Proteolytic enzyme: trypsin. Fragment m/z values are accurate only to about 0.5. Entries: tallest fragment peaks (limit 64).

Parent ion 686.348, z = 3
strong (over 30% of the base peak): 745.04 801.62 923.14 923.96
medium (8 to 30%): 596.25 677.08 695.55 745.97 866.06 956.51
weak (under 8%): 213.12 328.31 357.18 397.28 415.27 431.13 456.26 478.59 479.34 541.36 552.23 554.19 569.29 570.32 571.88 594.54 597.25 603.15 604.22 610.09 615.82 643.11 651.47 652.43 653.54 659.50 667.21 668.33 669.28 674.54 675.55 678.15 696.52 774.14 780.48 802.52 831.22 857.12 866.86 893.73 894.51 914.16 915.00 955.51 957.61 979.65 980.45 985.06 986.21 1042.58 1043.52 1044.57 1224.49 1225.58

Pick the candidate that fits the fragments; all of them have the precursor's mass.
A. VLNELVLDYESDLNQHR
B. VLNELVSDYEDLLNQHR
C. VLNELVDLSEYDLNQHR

Selected: B, VLNELVSDYEDLLNQHR. The b and y ion matches total 12 for A, 15 for B and 12 for C.

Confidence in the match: 99%
Identified fragments:
y4+ 554.19
y9++ 594.54
y11++ +SD 695.55
y12++ +V 745.04
y13++ +L 801.62
y14++ +E 866.06
y15++ +N 923.14
y16++ +L 979.65
b4+ 456.26
b5+ +L 569.29
b6+ +V 668.33
b5-NH3+ 552.23
b5+ iso1 570.32